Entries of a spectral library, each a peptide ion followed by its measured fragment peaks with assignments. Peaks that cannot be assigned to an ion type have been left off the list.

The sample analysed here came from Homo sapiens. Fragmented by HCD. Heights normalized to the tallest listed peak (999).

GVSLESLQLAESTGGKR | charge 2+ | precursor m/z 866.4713
```text
[129.103,410] (a2)
[175.120,238] (y1)
[201.124,128] (int SL)
[226.119,239] (b3-H2O)
[244.131,240] (b3)
[339.204,290] (b4-H2O)
[605.336,611] (y6)
[623.843,258] (y12++)
[734.384,464] (y7)
[788.424,225] (y15++)
[788.931,244] (y15++ 13C)
[805.419,999] (y8)
[918.502,881] (y9)
[1029.536,125] (y10-NH3)
[1046.564,885] (y10)
[1159.648,328] (y11)
[1246.680,607] (y12)
[1375.714,405] (y13)
```
Confidence: very strong, 99%

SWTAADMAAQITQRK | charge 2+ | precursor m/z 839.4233
```text
[129.103,405] (y1-H2O)
[130.087,277] (y1-NH3)
[147.113,466] (y1)
[159.092,214] (immonium W)
[173.093,236] (int TA)
[246.125,757] (a2)
[258.109,227] (int AAD)
[274.119,999] (b2)
[357.153,297] (b3-H2O)
[359.156,238] (int TAAD)
[375.167,377] (b3)
[428.196,429] (b4-H2O)
[532.320,373] (y4)
[614.262,187] (b6-H2O)
[645.409,255] (y5)
[652.345,257] (y12++)
[702.868,559] (y13++)
[773.465,300] (y6)
[830.421,209] (precursor-H2O++)
[830.906,215] (precursor-NH3++)
[831.409,261] (precursor-NH3++ 13C)
[844.502,607] (y7)
[915.536,628] (y8)
[1046.580,531] (y9)
[1161.602,605] (y10)
[1232.647,540] (y11)
[1303.680,504] (y12)
[1404.731,432] (y13)
```
Confidence: very strong, 99%

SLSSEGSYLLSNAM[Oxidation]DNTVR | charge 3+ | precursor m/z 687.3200
```text
[136.075,368] (immonium Y)
[173.128,999] (a2)
[175.118,210] (y1)
[201.122,381] (b2)
[489.276,219] (y4)
[604.303,288] (y5)
[751.337,315] (y6)
[758.380,149] (y7-CH4SO)
[793.330,114] (b8-H2O)
[822.373,265] (y7)
[872.413,165] (y8-CH4SO)
[906.417,116] (b9-H2O)
[936.416,220] (y8)
[959.446,313] (y9-CH4SO)
[1006.425,113] (y9-NH3)
[1023.447,551] (y9)
[1072.539,127] (y10-CH4SO)
[1119.504,118] (y10-NH3)
[1136.533,189] (y10)
```
Confidence: very strong, 99%

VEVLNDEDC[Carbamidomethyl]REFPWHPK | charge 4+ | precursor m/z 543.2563
```text
[102.055,220] (immonium E)
[110.072,502] (immonium H)
[120.081,654] (immonium F)
[129.103,183] (y1-H2O)
[147.114,178] (y1)
[185.165,811] (int VL-CO)
[201.124,999] (a2)
[213.160,604] (int VL)
[226.155,129] (y2-H2O)
[229.119,749] (b2)
[244.166,544] (y2)
[328.186,120] (b3)
[628.804,130] (y9++)
[664.357,171] (y5)
[686.311,128] (y10++)
[750.831,126] (y11++)
[865.374,285] (y13++)
[921.909,108] (y14++)
[922.416,195] (y14++ 13C)
```
Confidence: very strong, 99%